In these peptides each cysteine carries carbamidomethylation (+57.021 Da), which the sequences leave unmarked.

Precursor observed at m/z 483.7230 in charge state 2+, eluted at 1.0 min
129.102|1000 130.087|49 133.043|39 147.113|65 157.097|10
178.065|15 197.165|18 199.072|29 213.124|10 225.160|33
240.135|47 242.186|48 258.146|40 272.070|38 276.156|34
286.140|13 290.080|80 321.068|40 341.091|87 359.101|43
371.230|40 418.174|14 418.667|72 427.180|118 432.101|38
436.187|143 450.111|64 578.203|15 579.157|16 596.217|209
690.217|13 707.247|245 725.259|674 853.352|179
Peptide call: IKECCEK
Probability: 50%
Alternatives: LKECCEK - 50%
I/L variants: identical fragment masses.
Observed mass: 965.431 Da
Explained peaks under the best match:
129.102|1000 [y1-H2O+] 130.087|49 [y1-NH3+] 133.043|39 [C(cam) immonium] 147.113|65 [y1+] 157.097|10 [?]
178.065|15 [?] 197.165|18 [?] 199.072|29 [?] 213.124|10 [?] 225.160|33 [b2-NH3+]
240.135|47 [?] 242.186|48 [b2+] 258.146|40 [y2-H2O+] 272.070|38 [int(EC-H2O)] 276.156|34 [y2+]
286.140|13 [?] 290.080|80 [int(EC)] 321.068|40 [int(CC)] 341.091|87 [?] 359.101|43 [?]
371.230|40 [b3+] 418.174|14 [y3-H2O+] 418.667|72 [y6-NH3++] 427.180|118 [y6++] 432.101|38 [int(ECC-H2O)]
436.187|143 [y3+] 450.111|64 [int(ECC)] 578.203|15 [y4-H2O+] 579.157|16 [int(ECCE)] 596.217|209 [y4+]
690.217|13 [?] 707.247|245 [y5-H2O+] 725.259|674 [y5+] 853.352|179 [y6+]

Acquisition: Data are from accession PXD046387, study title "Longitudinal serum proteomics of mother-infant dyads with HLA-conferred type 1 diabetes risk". This one is from Homo sapiens. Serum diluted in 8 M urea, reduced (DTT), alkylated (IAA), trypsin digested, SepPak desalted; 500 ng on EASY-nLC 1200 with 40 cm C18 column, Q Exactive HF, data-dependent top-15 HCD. Experimental condition: material: serum; clinical group: HLA-conferred type 1 diabetes risk. The digest was prepared with trypsin. The instrument in this experiment was Q Exactive HF; ions were fragmented by HCD.